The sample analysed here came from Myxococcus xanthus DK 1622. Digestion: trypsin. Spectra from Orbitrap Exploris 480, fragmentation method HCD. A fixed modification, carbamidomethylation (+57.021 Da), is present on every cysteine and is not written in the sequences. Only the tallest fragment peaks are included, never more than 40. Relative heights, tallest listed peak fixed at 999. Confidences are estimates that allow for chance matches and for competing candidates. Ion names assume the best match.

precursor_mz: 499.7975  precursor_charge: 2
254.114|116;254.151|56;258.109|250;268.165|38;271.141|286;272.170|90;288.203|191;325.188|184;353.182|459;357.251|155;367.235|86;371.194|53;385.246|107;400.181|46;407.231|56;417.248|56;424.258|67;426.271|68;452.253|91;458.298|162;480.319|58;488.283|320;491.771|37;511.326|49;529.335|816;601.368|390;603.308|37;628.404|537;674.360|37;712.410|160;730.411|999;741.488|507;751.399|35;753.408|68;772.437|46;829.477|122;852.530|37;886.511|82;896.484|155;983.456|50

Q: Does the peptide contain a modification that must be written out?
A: No, nothing to report.

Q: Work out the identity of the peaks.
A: {"258.109": "b2", "353.182": "b3-H2O", "357.251": "y3", "371.194": "b3", "385.246": "int LVAT", "426.271": "y8-H2O²⁺", "452.253": "b4-H2O", "458.298": "y4", "511.326": "y5-H2O", "529.335": "y5", "628.404": "y6", "741.488": "y7"}

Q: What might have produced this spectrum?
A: EQLVATLPK - firm, 99%
Likely also present: NGVEIAELR, 2+, precursor 500.78. Ions: b3 271.141, y2 288.203, b4 400.181, y3 417.248, y4 488.283, y5 601.368, y6 730.411, y7 829.477